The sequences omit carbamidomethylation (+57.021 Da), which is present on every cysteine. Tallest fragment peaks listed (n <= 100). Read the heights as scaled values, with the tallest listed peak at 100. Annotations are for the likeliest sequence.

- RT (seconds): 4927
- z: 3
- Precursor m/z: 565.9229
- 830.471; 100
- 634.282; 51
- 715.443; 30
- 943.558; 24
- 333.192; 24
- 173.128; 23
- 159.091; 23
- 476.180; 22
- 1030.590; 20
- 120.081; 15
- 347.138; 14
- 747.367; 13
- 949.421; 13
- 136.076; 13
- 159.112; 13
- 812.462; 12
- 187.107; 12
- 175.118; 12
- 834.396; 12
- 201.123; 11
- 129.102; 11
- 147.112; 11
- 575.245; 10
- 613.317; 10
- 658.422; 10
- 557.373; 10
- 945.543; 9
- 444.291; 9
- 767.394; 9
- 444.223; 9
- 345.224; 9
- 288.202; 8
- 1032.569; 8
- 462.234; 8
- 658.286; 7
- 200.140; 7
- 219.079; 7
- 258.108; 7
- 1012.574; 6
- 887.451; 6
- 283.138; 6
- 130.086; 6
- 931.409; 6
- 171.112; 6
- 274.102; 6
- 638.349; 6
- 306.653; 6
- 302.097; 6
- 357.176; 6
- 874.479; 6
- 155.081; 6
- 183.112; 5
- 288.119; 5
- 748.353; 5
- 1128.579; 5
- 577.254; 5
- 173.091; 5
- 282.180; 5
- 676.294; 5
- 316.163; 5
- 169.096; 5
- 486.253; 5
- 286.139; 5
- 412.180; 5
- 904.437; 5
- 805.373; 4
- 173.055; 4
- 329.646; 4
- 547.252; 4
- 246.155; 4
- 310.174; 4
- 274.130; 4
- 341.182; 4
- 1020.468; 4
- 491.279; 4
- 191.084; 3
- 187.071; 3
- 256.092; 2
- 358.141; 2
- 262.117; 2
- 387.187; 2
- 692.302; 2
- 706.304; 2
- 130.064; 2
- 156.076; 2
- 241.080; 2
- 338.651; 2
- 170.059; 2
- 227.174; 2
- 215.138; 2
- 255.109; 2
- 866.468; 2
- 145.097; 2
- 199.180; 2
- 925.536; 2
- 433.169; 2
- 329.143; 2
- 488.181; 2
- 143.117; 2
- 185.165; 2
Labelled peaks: {"y1 +K": 147.11, "y2 +W": 333.19, "y3 +E": 462.23, "y4 +D": 577.25, "y5 +G": 634.28, "y6 +L": 747.37, "y7 +S": 834.40, "y8 +D": 949.42, "y9 +A": 1020.47, "b2 +M[+15.9949]A": 219.08, "b3 +Q": 347.14, "b4 +E": 476.18, "b5 +V": 575.25, "b6 +T": 676.29, "y1-H2O": 129.10, "y1-NH3": 130.09, "y2-NH3": 316.16, "y3-H2O": 444.22, "y8-H2O": 931.41, "b2-CH4SO": 155.08, "b3-CH4SO": 283.14, "b4-CH4SO": 412.18, "b6-H2O": 658.29, "a2": 191.08, "a5": 547.25, "int ADS-H2O": 256.09, "int ADS": 274.10, "int LGD": 286.14, "int TAD": 288.12, "int GDE": 302.10, "int AQE": 329.14, "int QEV": 357.18, "int VTAD": 387.19, "W immonium": 159.09}
ID: M[+15.9949]AQEVTADSLGDEWK, 0.99
Elemental formula: C71H110N18O28S; Precursor error: +0.7 ppm; Share of listed intensity explained: 38%; Bond coverage: 13 of 14; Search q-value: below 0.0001; Protein's organism: Mytilus edulis; Residues the ladder does not order: M1-A2

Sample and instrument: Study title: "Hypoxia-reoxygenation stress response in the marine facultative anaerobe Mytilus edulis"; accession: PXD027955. The biological material was derived from Mytilus edulis. Recorded for this sample: material: digestive gland mitochondria; extract: phosphoprotein enrichment; treatment: normoxic control. Protein digestion was performed with trypsin. MS/MS acquired on Q Exactive.